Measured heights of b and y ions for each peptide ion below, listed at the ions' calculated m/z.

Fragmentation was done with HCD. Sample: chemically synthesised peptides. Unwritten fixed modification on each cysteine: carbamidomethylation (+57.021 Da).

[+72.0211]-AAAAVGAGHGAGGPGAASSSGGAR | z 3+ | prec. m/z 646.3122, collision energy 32
144.066/0.195 b1
175.119/0.578 y1
215.103/0.600 b2
286.140/1.000 b3
303.178/0.040 y3
357.177/0.755 b4
360.199/0.313 y4
447.231/0.189 y5
456.245/0.215 b5
513.267/0.068 b6
516.247/0.025 y13^2+
580.276/0.103 y15^2+
584.304/0.093 b7
587.784/0.342 b15^2+
621.295/0.433 y7
623.302/0.019 b16^2+
641.325/0.083 b8
677.316/0.038 y17^2+
692.332/0.568 y8
702.337/0.303 b18^2+
712.835/0.056 y18^2+
741.346/0.407 y19^2+
763.369/0.176 y9
778.384/0.012 b9
790.880/0.304 y20^2+
820.391/0.213 y10
826.398/0.383 y21^2+
835.406/0.016 b10
846.390/0.015 b22^2+
861.917/0.039 y22^2+
906.443/0.100 b11
917.444/0.157 y11
963.464/0.088 b12
974.465/0.075 y12
1020.486/0.147 b13
1031.486/0.221 y13
1159.545/0.138 y15
1174.560/0.015 b15
1403.666/0.034 b18

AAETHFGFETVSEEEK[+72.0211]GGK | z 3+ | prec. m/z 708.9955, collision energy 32
143.081/0.181 b2
147.113/0.304 y1
204.134/0.080 y2
261.156/0.383 y3
329.153/0.018 b6^2+
360.182/0.052 y6^2+
373.172/0.023 b4
461.272/0.182 y4
468.219/0.004 y8^2+
495.719/0.016 b9^2+
510.231/0.029 b5
546.243/0.154 b10^2+
590.314/0.176 y5
595.777/0.030 b11^2+
632.799/0.295 y11^2+
639.293/0.018 b12^2+
657.299/0.159 b6
703.815/0.012 b13^2+
719.357/0.424 y6
848.400/0.209 y7
861.389/0.189 b8
876.907/0.005 y15^2+
935.432/1.000 y8
990.432/0.161 b9
1034.500/0.115 y9
1091.479/0.249 b10
1135.548/0.053 y10
1190.548/0.054 b11
1277.580/0.011 b12
1468.680/0.012 y13

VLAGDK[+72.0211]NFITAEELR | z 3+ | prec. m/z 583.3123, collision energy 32
175.119/0.209 y1
209.126/0.010 y3^2+
213.160/0.230 b2
284.197/0.044 b3
288.203/0.139 y2
309.166/0.010 y5^2+
341.218/0.016 b4
359.690/0.042 y6^2+
417.246/0.111 y3
459.240/0.031 b8^2+
546.288/0.181 y4
617.325/0.237 y5
656.361/0.012 b6
718.373/1.000 y6
770.404/0.126 b7
787.409/0.020 b14^2+
831.457/0.155 y7
917.473/0.128 b8
978.525/0.038 y8
1092.568/0.031 y9
1131.604/0.011 b10

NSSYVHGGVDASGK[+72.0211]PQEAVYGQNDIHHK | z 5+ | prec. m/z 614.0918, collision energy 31
147.113/1.000 y1
202.082/0.425 b2
255.133/0.018 y6^3+
267.661/0.117 y4^2+
284.172/0.240 y2
289.114/0.012 b3
373.167/0.070 b7^2+
382.196/0.128 y6^2+
452.178/0.065 b4
508.725/0.337 b10^2+
510.239/0.032 b15^3+
534.315/0.391 y4
544.244/0.147 b11^2+
545.934/0.234 y14^3+
556.268/0.520 y9^2+
595.939/0.034 b17^3+
612.639/0.101 y15^3+
616.271/0.028 b13^2+
641.320/0.322 y11^2+
649.342/0.166 y5
705.842/0.386 y12^2+
716.329/0.019 b14^2+
763.385/0.286 y6
769.871/0.149 y13^2+
818.397/0.833 y14^2+
872.425/0.024 y24^3+
901.416/0.036 b9
918.455/0.020 y15^2+
948.465/0.568 y8
978.458/0.023 b19^2+
990.482/0.048 y17^2+
1016.443/0.400 b10
1087.480/0.185 b11
1088.501/0.016 b21^2+
1111.528/0.293 y9
1210.596/0.151 y10
1231.534/0.155 b13
1281.633/0.027 y11
1410.676/0.010 y12
1431.650/0.012 b14

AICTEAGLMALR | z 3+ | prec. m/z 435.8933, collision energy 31
175.119/0.558 y1
185.128/0.067 b2
245.644/0.059 y4^2+
288.203/0.203 y2
345.159/0.032 b3
359.240/0.468 y3
490.281/1.000 y4
575.249/0.046 b5
603.365/0.073 y5
646.286/0.014 b6
660.386/0.028 y6
703.308/0.122 b7
731.423/0.070 y7
860.466/0.066 y8

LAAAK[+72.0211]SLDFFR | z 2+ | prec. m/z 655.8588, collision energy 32
175.119/0.477 y1
185.128/0.535 b2
256.166/0.330 b3
322.187/0.200 y2
327.203/0.057 b4
349.187/0.038 y5^2+
364.221/0.008 b7^2+
469.256/0.218 y3
492.761/0.146 y7^2+
495.269/0.053 b9^2+
527.319/0.108 b5
528.280/0.036 y8^2+
563.798/0.042 y9^2+
584.283/0.259 y4
599.317/0.093 y10^2+
697.367/0.124 y5
727.435/0.008 b7
784.399/1.000 y6
984.515/0.262 y7
989.530/0.004 b9
1055.552/0.338 y8
1126.589/0.392 y9
1136.599/0.013 b10
1197.626/0.115 y10

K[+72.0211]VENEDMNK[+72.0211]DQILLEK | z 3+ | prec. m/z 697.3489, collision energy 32
147.113/0.398 y1
272.142/0.012 b4^2+
276.155/1.000 y2
300.192/0.241 b2
389.239/0.707 y3
429.234/0.263 b3
429.750/0.045 y7^2+
502.324/0.300 y4
529.808/0.118 y8^2+
543.277/0.033 b4
615.408/0.132 y5
616.777/0.036 b9^2+
652.350/0.205 y10^2+
672.320/0.137 b5
743.466/0.085 y6
787.347/0.302 b6
794.862/0.094 b12^2+
858.493/0.584 y7
1058.609/0.136 y8
1172.652/0.060 y9
1232.546/0.015 b9
1347.573/0.026 b10